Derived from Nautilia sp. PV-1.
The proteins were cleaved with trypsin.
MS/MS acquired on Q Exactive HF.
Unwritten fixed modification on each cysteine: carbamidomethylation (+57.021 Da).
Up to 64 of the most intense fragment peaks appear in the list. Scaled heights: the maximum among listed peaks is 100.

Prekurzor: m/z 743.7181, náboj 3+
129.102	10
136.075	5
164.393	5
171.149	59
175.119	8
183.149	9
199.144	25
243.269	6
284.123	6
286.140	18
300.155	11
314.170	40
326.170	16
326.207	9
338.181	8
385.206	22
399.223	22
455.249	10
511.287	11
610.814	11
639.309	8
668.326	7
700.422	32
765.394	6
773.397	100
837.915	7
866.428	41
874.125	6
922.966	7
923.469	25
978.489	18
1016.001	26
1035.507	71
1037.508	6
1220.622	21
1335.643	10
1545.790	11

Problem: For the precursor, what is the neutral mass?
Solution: 2228.132 Da = 3 × (m/z − 1.00728).

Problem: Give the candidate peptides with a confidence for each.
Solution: VVN[+0.9840]ALGEPIDGKGPIEATEYR
Match confidence: very strong
Alternative assignments: n/a

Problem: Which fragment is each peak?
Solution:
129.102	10 ?
136.075	5 immonium Y
164.393	5 ?
171.149	59 a2+
175.119	8 y1+
183.149	9 ?
199.144	25 b2+
243.269	6 ?
284.123	6 GEP internal
286.140	18 VN[+0.9840]A internal
300.155	11 N[+0.9840]AL internal
314.170	40 b3+
326.170	16 PID internal
326.207	9 ?
338.181	8 y2+
385.206	22 b4+
399.223	22 VN[+0.9840]AL internal
455.249	10 ?
511.287	11 PIDGK internal
610.814	11 y11++
639.309	8 y5+
668.326	7 y12++
700.422	32 ?
765.394	6 ?
773.397	100 y14++
837.915	7 y15++
866.428	41 y16++
874.125	6 ?
922.966	7 y17++
923.469	25 ?
978.489	18 y8+
1016.001	26 y19++
1035.507	71 y9+
1037.508	6 ?
1220.622	21 y11+
1335.643	10 y12+
1545.790	11 y14+

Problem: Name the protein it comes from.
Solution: ATP synthase subunit alpha (atpA, B9L7Y5, Nautilia profundicola), residues 104 to 124.

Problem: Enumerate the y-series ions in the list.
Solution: y1, y2, y5, y8, y9, y11, y12, y14, y15, y16, y17 and y19.

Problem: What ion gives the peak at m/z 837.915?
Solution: That's y15++ at m/z 837.915, in other words the last 15 residues (EPIDGKGPIEATEYR), charge 2+.